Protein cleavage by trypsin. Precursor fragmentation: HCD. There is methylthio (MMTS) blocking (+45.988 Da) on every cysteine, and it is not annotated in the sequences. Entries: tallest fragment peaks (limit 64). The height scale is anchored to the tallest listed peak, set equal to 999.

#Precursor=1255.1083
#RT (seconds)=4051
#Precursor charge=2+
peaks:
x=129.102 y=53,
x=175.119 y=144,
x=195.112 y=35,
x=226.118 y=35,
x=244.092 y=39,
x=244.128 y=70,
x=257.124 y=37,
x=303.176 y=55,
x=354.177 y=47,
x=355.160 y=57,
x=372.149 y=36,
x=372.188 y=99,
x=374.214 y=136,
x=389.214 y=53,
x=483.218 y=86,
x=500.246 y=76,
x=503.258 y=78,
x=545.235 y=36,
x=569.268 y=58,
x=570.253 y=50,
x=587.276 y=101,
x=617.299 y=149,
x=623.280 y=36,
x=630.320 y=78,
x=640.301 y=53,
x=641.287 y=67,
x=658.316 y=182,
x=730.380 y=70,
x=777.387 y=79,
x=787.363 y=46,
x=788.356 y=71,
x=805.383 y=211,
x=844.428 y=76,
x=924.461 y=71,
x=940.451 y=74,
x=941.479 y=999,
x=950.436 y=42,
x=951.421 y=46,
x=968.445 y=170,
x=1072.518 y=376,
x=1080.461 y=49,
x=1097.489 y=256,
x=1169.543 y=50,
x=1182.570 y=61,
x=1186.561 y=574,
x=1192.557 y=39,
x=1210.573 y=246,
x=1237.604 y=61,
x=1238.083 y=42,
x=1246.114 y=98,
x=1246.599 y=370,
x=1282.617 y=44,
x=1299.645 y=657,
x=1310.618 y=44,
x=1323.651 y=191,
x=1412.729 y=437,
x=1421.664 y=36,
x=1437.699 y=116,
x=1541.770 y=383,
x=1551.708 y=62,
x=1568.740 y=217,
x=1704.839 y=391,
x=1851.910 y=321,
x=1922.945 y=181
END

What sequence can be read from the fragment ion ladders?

A precursor at m/z 1255.1083 with charge 2+ means a neutral mass of 2508.202 Da.

Here is the y series, read from the C-terminus and starting from water plus a proton (19.018):
y1 175.119: +156.101 = R
y2 303.176: +128.057 = Q
y3 374.214: +71.038 = A
y4 503.258: +129.044 = E
y5 617.299: +114.041 = N
y6 730.380: +113.081 = L/I
y7 844.428: +114.048 = N
y8 941.479: +97.051 = P
y9 1072.518: +131.039 = M
y10 1186.561: +114.043 = N
y11 1299.645: +113.084 = L/I
y12 1412.729: +113.084 = L/I
y13 1541.770: +129.041 = E
y14 1704.839: +163.069 = Y
y15 1851.910: +147.071 = F
y16 1922.945: +71.035 = A
MH+ exceeds the last y ion by 586.26, corresponding to an unread stretch

Start at 1.007 (a proton) and follow the b series from the N-terminus:
b2 244.128: +243.121 = perhaps D + K, or G + W, or R + S (order unknown)
b3 372.188: +128.060 = Q
b4 500.246: +128.058 = Q
b5 587.276: +87.030 = S
b6 658.316: +71.040 = A
b7 805.383: +147.067 = F
b8 968.445: +163.062 = Y
b9 1097.489: +129.044 = E
b10 1210.573: +113.084 = L/I
b11 1323.651: +113.078 = L/I
b12 1437.699: +114.048 = N
b13 1568.740: +131.041 = M

These singly charged ions give only part of the sequence: {243.121}QQSAFYELLNMPNLNEAQR. L is written for L/I.

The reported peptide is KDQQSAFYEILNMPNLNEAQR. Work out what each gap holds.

243.121 = KD (calculated 243.122)
Its calculated mass is 2508.207 Da, and the precursor gives 2508.202.

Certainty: 99%
Peaks accounted for: 175.119 (y(1)), 226.118 (b(2)-H2O), 244.092 (int. DQ), 244.128 (b(2)), 257.124 (int. QQ), 303.176 (y(2)), 354.177 (b(3)-H2O), 355.160 (b(3)-NH3), 372.149 (int. DQQ), 372.188 (b(3)), 374.214 (y(3)), 483.218 (b(4)-NH3), 500.246 (b(4)), 503.258 (y(4)), 569.268 (b(5)-H2O), 570.253 (b(5)-NH3), 587.276 (b(5)), 617.299 (y(5)), 630.320 (a(6)), 640.301 (b(6)-H2O), 641.287 (b(6)-NH3), 658.316 (b(6)), 730.380 (y(6)), 777.387 (a(7)), 788.356 (b(7)-NH3), 805.383 (b(7)), 844.428 (y(7)), 940.451 (a(8)), 941.479 (y(8)), 950.436 (b(8)-H2O), 951.421 (b(8)-NH3), 968.445 (b(8)), 1072.518 (y(9)), 1080.461 (b(9)-NH3), 1097.489 (b(9)), 1169.543 (y(10)-NH3), 1182.570 (a(10)), 1186.561 (y(10)), 1192.557 (b(10)-H2O), 1210.573 (b(10)), 1246.114 (p-H2O 2+), 1246.599 (p-NH3 2+), 1282.617 (y(11)-NH3), 1299.645 (y(11)), 1323.651 (b(11)), 1412.729 (y(12)), 1437.699 (b(12)), 1541.770 (y(13)), 1551.708 (b(13)-NH3), 1568.740 (b(13)), 1704.839 (y(14)), 1851.910 (y(15)), 1922.945 (y(16))